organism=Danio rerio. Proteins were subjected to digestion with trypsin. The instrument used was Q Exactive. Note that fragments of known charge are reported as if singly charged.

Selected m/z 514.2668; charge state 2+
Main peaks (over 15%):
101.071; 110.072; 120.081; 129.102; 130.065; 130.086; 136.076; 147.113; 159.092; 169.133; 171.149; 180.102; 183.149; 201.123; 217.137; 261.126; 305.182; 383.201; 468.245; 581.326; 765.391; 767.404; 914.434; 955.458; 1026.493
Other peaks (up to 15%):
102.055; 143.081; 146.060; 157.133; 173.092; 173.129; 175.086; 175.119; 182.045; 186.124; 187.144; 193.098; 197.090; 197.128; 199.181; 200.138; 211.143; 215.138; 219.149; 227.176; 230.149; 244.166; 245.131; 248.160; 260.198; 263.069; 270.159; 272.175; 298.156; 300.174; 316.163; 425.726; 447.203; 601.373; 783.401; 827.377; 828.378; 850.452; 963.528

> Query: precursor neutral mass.
In daltons, 1026.519, from (m/z − 1.00728) × 2.

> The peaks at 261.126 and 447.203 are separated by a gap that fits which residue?
The observed gap, 186.077, agrees with the residue mass of tryptophan (W), 186.079.

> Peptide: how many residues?
It has 8 residues.

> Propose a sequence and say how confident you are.
IM(+15.99)WLYGTK
Estimated confidence: high, 99%

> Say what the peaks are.
129.102,y1-H2O
130.086,y1-NH3
136.076,imm(Y)
147.113,y1
159.092,imm(W)
197.128,b2-CH4SO
230.149,y2-H2O
248.160,y2
261.126,b2
305.182,y3
447.203,b3
468.245,y4
581.326,y5
767.404,y6
914.434,y7

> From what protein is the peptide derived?
Titin isoform X1 (ttn.1, A0AC58GHJ4), residues 24998 to 25005.

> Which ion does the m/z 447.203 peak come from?
The ion at m/z 447.203 is b3, corresponding to the first 3 residues (IMW), charge 1+.